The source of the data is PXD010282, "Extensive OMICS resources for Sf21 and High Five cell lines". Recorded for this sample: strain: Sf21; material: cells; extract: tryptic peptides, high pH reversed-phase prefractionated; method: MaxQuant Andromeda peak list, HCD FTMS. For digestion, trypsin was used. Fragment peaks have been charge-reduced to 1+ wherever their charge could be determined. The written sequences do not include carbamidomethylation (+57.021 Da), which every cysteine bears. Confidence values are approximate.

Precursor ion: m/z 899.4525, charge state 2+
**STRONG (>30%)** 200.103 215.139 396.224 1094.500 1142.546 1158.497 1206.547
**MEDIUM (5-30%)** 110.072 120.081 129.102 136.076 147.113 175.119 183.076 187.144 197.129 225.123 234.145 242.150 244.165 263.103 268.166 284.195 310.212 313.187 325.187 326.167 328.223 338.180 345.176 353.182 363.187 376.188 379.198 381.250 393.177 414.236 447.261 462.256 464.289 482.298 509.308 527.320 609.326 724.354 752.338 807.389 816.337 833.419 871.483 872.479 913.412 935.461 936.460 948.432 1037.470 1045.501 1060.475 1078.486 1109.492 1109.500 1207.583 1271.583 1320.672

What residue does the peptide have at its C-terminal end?
Lysine [K].

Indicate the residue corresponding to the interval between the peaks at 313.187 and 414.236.
Gap of 101.049 observed, consistent with residue mass 101.048 for threonine (T).

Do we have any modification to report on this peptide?
Yes, the peptide carries oxidation on M10.

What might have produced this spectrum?
#1 AQLTLLGTEM[Oxidation]DFVESK (99%)

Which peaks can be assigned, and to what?
imm(F) 120.081, y1-H2O 129.102, y1 147.113, b2-NH3 183.076, internal LT-CO 187.144, internal LT-H2O 197.129, b2 200.103, internal LT 215.139, y2 234.145, internal QL 242.150, internal DF 263.103, internal LLG 284.195, internal LTL-H2O 310.212, b3 313.187, internal LTL 328.223, y3-H2O 345.176, y3 363.187, internal FVE 376.188, b4-H2O 396.224, b4 414.236, y4 462.256, b5-H2O 509.308, b5 527.320, y5 609.326, y6 724.354, y7-CH4SO 807.389, y10-CH4SO 1094.500, y10 1158.497, y11-CH4SO 1207.583, y11 1271.583, y12-CH4SO 1320.672

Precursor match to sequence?
The m/z calculates to 899.4506, so the error is +2.1 ppm.

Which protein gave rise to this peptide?
Iron-sulfur cluster assembly 1 homolog, mitochondrial (A0A1B3P5F2, Spodoptera frugiperda), residues 92 to 107 (not unique: other genes encoding it, 1).

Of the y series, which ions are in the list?
y1, y2, y3, y4, y5, y6, y10 and y11.